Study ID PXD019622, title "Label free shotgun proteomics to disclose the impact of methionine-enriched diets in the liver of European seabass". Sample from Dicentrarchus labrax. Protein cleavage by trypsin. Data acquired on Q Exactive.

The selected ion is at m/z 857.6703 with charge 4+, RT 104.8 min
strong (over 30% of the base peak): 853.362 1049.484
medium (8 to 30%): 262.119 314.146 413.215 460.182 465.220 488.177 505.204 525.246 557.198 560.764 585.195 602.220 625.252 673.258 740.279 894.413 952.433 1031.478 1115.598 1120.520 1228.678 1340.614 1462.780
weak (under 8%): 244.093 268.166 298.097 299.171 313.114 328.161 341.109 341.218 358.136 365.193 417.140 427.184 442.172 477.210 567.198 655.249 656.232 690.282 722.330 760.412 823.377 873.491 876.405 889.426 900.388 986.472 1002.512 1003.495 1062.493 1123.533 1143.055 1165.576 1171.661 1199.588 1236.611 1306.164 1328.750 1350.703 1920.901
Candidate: GADNFNAQVIILNHPGQINAGYAPVLDC[Carbamidomethyl]HTAH (prob. 99%)
Explained intensity: 70%
Bonds covered: 16 of 31
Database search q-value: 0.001
Observed mass: 3426.652 Da
Order not fixed by the main ion series: G1-D3, N6-A7, Q8-I10, L12-H14, P15-A20, G21-Y22, T30-H32
Peaks accounted for:
y9	1049.484
y7	853.362
y9 2+	525.246
y5	625.252
y10	1120.520
y6	740.279
b5	505.204
internal NAQ	314.146
b7-NH3	673.258
y8	952.433
b5-NH3	488.177
y4	465.220
y9-H2O	1031.478
b6-NH3	602.220
internal NF	262.119
y12	1340.614
internal NAQV	413.215
y10 2+	560.764
internal AQV	299.171
b3	244.093
b4	358.136
b7	690.282
b4-NH3	341.109
a5	477.210
y21 2+	1143.055
internal QVI	341.218
internal PVLDC[Carbamidomethyl]H	722.330
y18	1920.901
y3	328.161
internal APV	268.166
y22 2+	1199.588
internal C[Carbamidomethyl]H	298.097
internal LNH	365.193
y7 2+	427.184
b9-NH3	900.388